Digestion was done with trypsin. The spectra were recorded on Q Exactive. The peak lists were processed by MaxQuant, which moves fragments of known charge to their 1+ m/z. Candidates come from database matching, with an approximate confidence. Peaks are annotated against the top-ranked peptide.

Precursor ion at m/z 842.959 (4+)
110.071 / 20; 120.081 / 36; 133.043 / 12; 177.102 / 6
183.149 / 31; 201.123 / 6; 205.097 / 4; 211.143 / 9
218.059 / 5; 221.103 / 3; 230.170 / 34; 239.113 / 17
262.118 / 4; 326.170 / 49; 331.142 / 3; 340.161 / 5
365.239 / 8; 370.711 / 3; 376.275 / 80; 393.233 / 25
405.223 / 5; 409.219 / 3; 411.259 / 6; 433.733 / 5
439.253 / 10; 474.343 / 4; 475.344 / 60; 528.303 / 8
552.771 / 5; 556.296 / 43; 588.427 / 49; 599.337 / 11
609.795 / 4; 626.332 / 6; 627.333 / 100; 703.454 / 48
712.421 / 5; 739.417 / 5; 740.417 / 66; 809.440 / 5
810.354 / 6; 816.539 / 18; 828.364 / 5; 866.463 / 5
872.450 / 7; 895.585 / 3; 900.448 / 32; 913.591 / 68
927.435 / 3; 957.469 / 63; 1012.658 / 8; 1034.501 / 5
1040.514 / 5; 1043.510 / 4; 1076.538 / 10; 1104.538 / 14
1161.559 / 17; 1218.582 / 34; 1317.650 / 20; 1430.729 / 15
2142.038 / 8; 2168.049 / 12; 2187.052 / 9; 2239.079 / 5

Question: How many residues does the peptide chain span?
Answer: It has 27 residues.

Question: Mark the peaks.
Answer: b(3) (627.333), y(1) (376.275), y(6) (913.591), b(4) (740.417), b(6) (957.469), y(2) (475.344), y(3) (588.427), internal-PLD (326.170), y(4) (703.454), b(2) (556.296), immonium F (120.081), whole tag (230.170), b(9) (1218.582), b(5) (900.448), internal-PL-CO (183.149), b(1) (393.233), b(10) (1317.650), immonium H (110.071), y(5) (816.539), b(8) (1161.559), internal-TH (239.113), b(11) (1430.729), b(7) (1104.538), immonium C(cam) (133.043), a(3) (599.337), internal-PLDL (439.253), a(7) (1076.538), internal-PL (211.143), b(18) (2187.052), a(1) (365.239), a(2) (528.303), y(7) (1012.658), a(5) (872.450), internal-GF-CO (177.102), internal-LS (201.123), a(4) (712.421), b(17)-H2O²⁺ (1034.501), internal-C(cam)G (218.059), internal-THT (340.161), internal-GF (205.097), b(17)²⁺ (1043.510), internal-GFG (262.118), y(6)-H2O (895.585), internal-GLTH (409.219), internal-TH-H2O (221.103), internal-LC(cam)G (331.142)

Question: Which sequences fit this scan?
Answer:
* (tmt)-YYALC(cam)GFGGVLSC(cam)GLTHTAVVPLDLVK(tmt), 0.99

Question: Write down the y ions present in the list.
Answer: y1, y2, y3, y4, y5, y6 and y7.